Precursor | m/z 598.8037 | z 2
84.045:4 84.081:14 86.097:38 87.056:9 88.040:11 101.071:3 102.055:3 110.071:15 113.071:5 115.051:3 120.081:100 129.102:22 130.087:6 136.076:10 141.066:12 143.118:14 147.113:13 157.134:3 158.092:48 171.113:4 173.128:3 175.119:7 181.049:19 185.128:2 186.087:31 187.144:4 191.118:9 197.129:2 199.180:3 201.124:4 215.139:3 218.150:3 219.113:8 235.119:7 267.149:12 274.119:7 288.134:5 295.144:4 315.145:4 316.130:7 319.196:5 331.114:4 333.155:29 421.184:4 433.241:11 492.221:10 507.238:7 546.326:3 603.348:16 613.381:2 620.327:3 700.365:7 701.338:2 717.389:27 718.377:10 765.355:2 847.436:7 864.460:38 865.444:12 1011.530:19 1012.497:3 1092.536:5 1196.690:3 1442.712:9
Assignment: NAFFNGLNTAK (90%)
Mods: none | Elemental formula: C54H81N15O16 | Theoretical neutral mass: 1195.5986 Da | Intensity explained: 71% | Cleavages seen: 9 of 10 | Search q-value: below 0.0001 | Precursor neutral mass: 1195.593 Da
Marked peaks:
- imm. K-NH3, 84.08
- imm. L/I, 86.10
- a1+, 87.06
- imm. F, 120.08
- y1-H2O+, 129.10
- y1-NH3+, 130.09
- int(GL-CO), 143.12
- y1+, 147.11
- a2+, 158.09
- int(GL), 171.11
- b2+, 186.09
- int(AF-CO), 191.12
- y2-NH3+, 201.12
- y2+, 218.15
- int(AF), 219.11
- int(FF-CO), 267.15
- int(FF), 295.14
- b3-H2O+, 315.15
- b3-NH3+, 316.13
- y3+, 319.20
- b3+, 333.16
- y4+, 433.24
- y5+, 546.33
- y6+, 603.35
- y7-NH3+, 700.37
- y7+, 717.39
- y8-NH3+, 847.44
- y8+, 864.46
- y9+, 1011.53

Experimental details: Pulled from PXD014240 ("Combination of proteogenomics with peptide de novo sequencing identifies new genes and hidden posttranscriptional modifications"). Taxonomy: Sordaria macrospora. Sample details: strain: R19027 (wild type); genotype: wild type; genome: PRJNA391581; material: mycelium; time: 7 days; medium: BMM liquid medium; method: trypsin digestion, pH 8. enzyme=trypsin.